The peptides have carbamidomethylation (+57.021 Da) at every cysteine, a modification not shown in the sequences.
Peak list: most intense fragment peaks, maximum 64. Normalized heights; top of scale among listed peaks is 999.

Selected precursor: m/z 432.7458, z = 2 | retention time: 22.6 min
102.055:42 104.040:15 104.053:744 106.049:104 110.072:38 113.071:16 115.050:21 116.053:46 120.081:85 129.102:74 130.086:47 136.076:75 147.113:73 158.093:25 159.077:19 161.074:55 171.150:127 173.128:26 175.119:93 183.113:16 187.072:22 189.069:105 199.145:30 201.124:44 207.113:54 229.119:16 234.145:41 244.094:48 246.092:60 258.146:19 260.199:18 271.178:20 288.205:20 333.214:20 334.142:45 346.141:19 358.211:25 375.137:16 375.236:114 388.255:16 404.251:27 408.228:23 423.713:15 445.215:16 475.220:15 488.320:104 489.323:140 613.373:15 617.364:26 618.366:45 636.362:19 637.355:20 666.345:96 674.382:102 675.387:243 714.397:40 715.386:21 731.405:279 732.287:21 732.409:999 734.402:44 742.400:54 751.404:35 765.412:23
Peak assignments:
y1 147.113
y2 234.145
y3 333.214
y4 404.251
y6 666.345
y7 765.412
b2 199.145
y1-H2O 129.102
y1-NH3 130.086
a2 171.150
imm F 120.081
Match: VVFDAVSK, 0.90
Chemical formula: C40H65N9O12
Monoisotopic mass: 863.4753 Da
Mass error: +2.1 ppm
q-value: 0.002
Measured neutral mass: 863.477 Da
Cleavage: one end was not made by the enzyme
Stretches of unproven order: F3-D4

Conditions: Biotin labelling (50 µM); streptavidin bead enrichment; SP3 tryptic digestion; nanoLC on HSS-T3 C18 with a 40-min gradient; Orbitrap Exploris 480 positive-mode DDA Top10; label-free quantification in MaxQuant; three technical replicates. Conditions of this sample: organism: Plasmodium falciparum; strain: NF54; extract: streptavidin pull-down of biotinylated proteins; method: nanoLC-MS/MS Orbitrap Exploris 480 DDA positive mode. The enzyme used for digestion was trypsin. Fragmentation = HCD.